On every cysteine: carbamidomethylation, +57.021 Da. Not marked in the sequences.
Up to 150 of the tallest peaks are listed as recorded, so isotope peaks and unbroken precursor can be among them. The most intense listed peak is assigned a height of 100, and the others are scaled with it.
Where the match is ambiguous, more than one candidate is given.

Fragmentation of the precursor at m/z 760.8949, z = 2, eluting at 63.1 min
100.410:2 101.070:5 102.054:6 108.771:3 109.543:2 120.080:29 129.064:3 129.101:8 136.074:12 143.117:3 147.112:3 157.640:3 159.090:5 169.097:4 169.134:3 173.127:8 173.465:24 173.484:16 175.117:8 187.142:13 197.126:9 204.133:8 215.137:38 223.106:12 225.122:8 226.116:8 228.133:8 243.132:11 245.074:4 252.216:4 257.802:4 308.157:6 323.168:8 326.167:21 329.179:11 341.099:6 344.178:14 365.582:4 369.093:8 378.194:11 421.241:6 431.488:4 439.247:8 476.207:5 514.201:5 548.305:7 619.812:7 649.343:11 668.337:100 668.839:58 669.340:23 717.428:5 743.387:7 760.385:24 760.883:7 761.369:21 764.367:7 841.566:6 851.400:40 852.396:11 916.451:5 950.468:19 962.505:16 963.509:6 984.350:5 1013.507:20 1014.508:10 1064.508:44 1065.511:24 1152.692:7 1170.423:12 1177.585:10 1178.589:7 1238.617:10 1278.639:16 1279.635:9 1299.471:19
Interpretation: EITINVSDTGLSSGK, probability 0.99
Formula: C63H109N17O26; Explained intensity: 37%; Bonds covered: 11 of 14; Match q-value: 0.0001; Protein: Neuroblast differentiation-associated AHNAK isoform X1 (ROHU_014471, A0A498NSX2); Organism: Labeo rohita
Peak identities: 147.11 [y1 +K] | 204.13 [y2 +G] | 378.19 [y4 +SS] | 548.31 [y6 +GL] | 649.34 [y7 +T] | 764.37 [y8 +D] | 851.40 [y9 +S] | 950.47 [y10 +V] | 1064.51 [y11 +N] | 1177.59 [y12 +I] | 1278.64 [y13 +T] | 243.13 [b2 +EI] | 344.18 [b3 +T] | 129.10 [y1-H2O] | 225.12 [b2-H2O] | 326.17 [b3-H2O] | 439.25 [b4-H2O] | 102.05 [a1] | 215.14 [a2] | 760.88 [prec++] | 329.18 [internal TIN] | 852.40 [y9 13C] | 1065.51 [y11 13C] | 1178.59 [y12 13C] | 1279.64 [y13 13C]

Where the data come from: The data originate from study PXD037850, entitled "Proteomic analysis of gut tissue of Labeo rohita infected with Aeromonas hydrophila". Organism: Labeo rohita. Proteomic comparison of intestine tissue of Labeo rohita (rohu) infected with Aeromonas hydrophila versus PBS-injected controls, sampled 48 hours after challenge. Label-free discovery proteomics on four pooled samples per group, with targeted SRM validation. Sample details: material: intestine tissue; treatment: vehicle (PBS injection); time: 48 hours post infection. The enzyme used for digestion was trypsin. Spectra from Orbitrap Fusion, fragmentation method HCD.